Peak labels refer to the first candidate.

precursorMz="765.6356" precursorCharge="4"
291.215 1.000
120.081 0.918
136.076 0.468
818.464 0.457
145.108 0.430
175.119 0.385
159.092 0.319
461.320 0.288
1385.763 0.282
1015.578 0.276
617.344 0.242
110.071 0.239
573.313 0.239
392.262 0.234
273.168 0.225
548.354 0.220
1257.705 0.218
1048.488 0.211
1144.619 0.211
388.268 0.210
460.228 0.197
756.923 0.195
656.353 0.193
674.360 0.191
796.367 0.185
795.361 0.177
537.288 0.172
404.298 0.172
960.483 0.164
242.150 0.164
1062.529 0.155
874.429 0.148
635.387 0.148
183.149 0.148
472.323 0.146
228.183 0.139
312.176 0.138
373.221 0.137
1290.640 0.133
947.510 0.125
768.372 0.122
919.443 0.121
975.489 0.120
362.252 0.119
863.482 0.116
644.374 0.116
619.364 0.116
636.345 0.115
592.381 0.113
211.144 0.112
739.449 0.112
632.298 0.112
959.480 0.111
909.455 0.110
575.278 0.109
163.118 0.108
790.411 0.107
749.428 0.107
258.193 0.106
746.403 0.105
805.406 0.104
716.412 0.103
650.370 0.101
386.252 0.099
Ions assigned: {"291.22": "y1 +K(itraq4)", "404.30": "y2 +L", "461.32": "y3 +G", "548.35": "y4 +S", "635.39": "y5 +S", "749.43": "y6 +N", "460.23": "b2 +(itraq4)-WE", "573.31": "b3 +I", "674.36": "b4 +T", "805.41": "b5 +M", "919.44": "b6 +N", "1048.49": "b7 +E", "1290.64": "b9 +IE", "960.48": "b13++", "1062.53": "y16-NH3++", "656.35": "b4-H2O", "644.37": "internal IEEK(itraq4)", "120.08": "F immonium", "159.09": "W immonium", "145.11": "cleaved tag"}
Sequence: (itraq4)-WEITMNEIEEK(itraq4)EVDEFNSSGLK(itraq4) (confidence 99%)
PTMs: an iTRAQ 4-plex tag on the N-terminus, an iTRAQ 4-plex tag on K11 and an iTRAQ 4-plex tag on K22
Formula: C126[13C]9H211N30[15N]3O45S
Error: -1.2 ppm
Explained intensity: 42%
Cleavages seen: 14 of 21
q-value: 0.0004
Protein's organism: Mus musculus
Specificity: one end was not made by the enzyme

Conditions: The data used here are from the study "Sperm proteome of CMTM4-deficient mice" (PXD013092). Material from Mus musculus was analysed. Conditions of this sample: material: sperm; itraq mix: Cmtm4 knockout and wild type. Proteins were proteolysed with trypsin. Instrument of acquisition: Q Exactive.